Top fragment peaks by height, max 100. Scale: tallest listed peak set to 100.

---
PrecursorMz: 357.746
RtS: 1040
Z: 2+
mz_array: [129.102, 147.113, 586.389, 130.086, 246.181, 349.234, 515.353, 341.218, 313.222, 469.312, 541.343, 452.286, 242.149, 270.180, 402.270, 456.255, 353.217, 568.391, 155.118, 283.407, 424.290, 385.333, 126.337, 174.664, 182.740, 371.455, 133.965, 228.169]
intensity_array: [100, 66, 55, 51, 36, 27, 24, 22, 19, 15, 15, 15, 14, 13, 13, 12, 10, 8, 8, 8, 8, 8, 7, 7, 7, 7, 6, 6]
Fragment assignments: y1-18 at 129.102, y1-17 at 130.086, y1 at 147.113, y2-18 at 228.169, internal-ALG at 242.149, y2 at 246.181, internal-LGV at 270.180, b3 at 313.222, internal-ALGV at 341.218, precursor-17^2 at 349.234, b4-17 at 353.217, y4 at 402.270, b5-17 at 452.286, b5 at 469.312, y5 at 515.353, y6 at 586.389
Peptide matches:
* KALGVVK [99%]
Modified residues: none
Formula: C33H63N9O8
Explained intensity: 83%
Backbone bonds with an ion: 5 of 6
Order taken from the database: G4-V5

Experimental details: The sample is from Marchantia polymorpha. The digest was prepared with trypsin. Spectra were recorded on Orbitrap Exploris 480 using HCD fragmentation.